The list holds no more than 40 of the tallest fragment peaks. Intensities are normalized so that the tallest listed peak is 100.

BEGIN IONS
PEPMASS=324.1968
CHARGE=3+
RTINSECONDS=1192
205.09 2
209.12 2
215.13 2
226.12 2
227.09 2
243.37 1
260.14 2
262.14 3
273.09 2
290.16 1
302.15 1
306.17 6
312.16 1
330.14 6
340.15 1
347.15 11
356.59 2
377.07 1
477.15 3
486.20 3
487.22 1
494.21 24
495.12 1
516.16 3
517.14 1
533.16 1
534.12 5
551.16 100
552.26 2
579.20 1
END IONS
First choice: KMPKPEIK
Confidence: probable
Formula: C44H79N11O11S | Theoretical neutral mass: 969.5681 Da | Intensity explained: 8% | Neutral mass: 969.569 Da | Residues whose order the peaks leave open: K1-K4, P5-K8
Assignments:
mz,ion
347.15,b6-H2O^2 or y6-H2O^2
486.20,y4
487.22,y4 iso1

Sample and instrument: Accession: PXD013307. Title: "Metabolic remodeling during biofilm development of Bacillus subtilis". This sample is of Bacillus subtilis subsp. subtilis NCIB 3610 = ATCC 6051 = DSM 10 origin. Sample details: strain: NCIB 3610; material: pellicle biofilm cells; time: 28 h. Enzyme: trypsin. Fragmentation = HCD. Low-resolution MS/MS; allow 0.5 m/z on fragment masses.